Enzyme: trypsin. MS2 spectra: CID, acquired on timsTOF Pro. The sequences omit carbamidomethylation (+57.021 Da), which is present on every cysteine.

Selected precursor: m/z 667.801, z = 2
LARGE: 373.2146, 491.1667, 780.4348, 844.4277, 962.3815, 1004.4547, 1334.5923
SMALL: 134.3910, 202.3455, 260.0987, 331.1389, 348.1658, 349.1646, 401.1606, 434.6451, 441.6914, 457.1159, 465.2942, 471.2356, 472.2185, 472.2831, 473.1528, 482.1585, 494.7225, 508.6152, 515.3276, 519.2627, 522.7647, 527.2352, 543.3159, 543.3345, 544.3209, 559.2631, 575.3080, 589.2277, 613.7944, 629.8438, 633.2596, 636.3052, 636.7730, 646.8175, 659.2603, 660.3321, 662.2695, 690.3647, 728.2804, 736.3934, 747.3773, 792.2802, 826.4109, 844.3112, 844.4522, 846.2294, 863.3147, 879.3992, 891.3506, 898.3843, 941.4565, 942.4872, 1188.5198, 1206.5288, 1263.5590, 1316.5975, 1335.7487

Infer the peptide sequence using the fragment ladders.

Precursor (2+) at m/z 667.801: neutral mass 1333.587 Da.

y ladder as read from the C-terminus, with water plus a proton (19.018) as the base:
y? 373.2146: +354.1968 = a gap that this step does not resolve
y? 472.2831: +99.0685 = V
y? 543.3159: +71.0328 = A
y? 690.3647: +147.0488 = M(+15.99)
y? 747.3773: +57.0126 = G
y? 844.4277: +97.0504 = P
y? 1004.4547: +160.0270 = C(+57.02)
y? 1206.5288: +202.0741 = maybe A + M, or D + S; order not shown
y? 1263.5590: +57.0302 = G
Difference between MH+ and the last y ion: 71.04 = A

Here is the b series, read from the N-terminus and starting from a proton (1.007):
b? 331.1389: +330.1316 = a gap that this step does not resolve
b? 491.1667: +160.0278 = C(+57.02)
b? 792.2802: +301.1135 = maybe D + W; order not shown
b? 863.3147: +71.0345 = A
b? 962.3815: +99.0668 = V
MH+ - H2O - last b ion: 354.20 = a gap that this step does not resolve

So far the sequence reads AG<202.0741>CPGM(ox)AV<354.1968>, with masses in place of the unread parts.

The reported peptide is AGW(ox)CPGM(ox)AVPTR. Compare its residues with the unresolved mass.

The gap of 202.0741 is W(ox), calculated 202.074.
The gap of 354.1968 is PTR, calculated 354.202.
Its calculated mass is 1333.591 Da, and the precursor gives 1333.587.

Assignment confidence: 90%
Fragment assignments: {"1334.5923": "precursor", "844.4277": "y8", "373.2146": "y3", "1004.4547": "y9", "491.1667": "b4", "780.4348": "y8-64", "962.3815": "b9", "1263.5590": "y11", "1206.5288": "y10", "472.2831": "y4", "747.3773": "y7", "792.2802": "b7", "331.1389": "b3", "1188.5198": "y10-18", "472.2185": "internal-PGM(ox)AV", "728.2804": "b7-64", "260.0987": "internal-GW(ox)", "863.3147": "b8", "473.1528": "b4-18", "543.3159": "y5", "826.4109": "y8-18", "898.3843": "b9-64", "690.3647": "y6"}